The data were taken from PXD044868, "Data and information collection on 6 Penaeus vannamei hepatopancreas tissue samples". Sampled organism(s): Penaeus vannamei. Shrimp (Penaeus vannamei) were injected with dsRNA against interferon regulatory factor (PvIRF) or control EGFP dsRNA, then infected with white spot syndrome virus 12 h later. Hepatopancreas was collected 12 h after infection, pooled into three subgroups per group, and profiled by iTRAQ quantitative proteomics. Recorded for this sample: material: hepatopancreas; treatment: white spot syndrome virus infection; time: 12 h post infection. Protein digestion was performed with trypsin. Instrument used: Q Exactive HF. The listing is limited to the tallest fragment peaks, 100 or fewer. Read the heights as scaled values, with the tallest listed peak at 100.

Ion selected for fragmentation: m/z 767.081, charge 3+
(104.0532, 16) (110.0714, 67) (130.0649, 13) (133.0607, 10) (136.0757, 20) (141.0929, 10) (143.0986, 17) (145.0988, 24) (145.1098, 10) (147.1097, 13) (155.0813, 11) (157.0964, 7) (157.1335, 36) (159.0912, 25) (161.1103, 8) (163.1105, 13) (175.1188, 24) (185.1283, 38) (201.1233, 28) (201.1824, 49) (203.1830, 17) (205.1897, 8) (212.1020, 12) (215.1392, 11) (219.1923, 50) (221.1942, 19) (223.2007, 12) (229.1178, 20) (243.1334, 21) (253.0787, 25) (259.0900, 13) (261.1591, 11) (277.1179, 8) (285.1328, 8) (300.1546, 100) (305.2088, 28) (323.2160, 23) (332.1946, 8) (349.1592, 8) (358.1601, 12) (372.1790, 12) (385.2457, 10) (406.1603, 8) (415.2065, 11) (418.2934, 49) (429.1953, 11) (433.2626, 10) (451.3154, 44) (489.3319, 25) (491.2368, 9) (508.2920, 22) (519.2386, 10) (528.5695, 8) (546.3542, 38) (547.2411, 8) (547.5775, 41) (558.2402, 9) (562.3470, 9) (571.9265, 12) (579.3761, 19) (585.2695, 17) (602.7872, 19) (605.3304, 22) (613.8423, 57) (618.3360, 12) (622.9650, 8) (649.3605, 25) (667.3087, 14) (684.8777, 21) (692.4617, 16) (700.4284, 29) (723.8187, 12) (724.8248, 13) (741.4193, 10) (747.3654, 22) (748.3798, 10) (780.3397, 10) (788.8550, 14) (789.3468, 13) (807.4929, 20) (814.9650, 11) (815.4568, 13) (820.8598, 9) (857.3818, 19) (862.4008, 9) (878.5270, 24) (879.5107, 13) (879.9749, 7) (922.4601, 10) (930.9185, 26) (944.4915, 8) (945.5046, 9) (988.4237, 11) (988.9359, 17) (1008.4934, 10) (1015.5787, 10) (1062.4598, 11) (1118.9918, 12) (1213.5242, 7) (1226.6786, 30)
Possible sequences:
- LADLEEFIAAPNHADIQK[iTRAQ8plex] (99%)
Mods: an iTRAQ 8-plex tag on K18
Chemical formula: C96[13C]7H163N26[15N]O32
Calculated mass: 2298.2163 Da
Explained intensity: 35%
Backbone bonds with an ion: 13 of 17
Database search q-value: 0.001
Observed mass: 2298.221 Da
Order taken from the database: L1-A2, L4-E6, P11-N12
Labelled peaks:
y1 +K[iTRAQ8plex]: 451.3154
y2 +Q: 579.3761
y3 +I: 692.4617
y4 +D: 807.4929
y5 +A: 878.5270
y6 +H: 1015.5787
y6²⁺: 508.2920
y8 +PN: 1226.6786
y8²⁺: 613.8423
y9²⁺ +A: 649.3605
y10²⁺ +A: 684.8777
y11²⁺ +I: 741.4193
y12²⁺ +F: 814.9650
b2 +LA: 185.1283
b3 +D: 300.1546
y2-NH3: 562.3470
y8-NH3²⁺: 605.3304
a2: 157.1335
internal FIA: 332.1946
internal PNH: 349.1592
internal DLE: 358.1601
internal LEE: 372.1790
internal EEF: 406.1603
internal ADLE: 429.1953
imm(H): 110.0714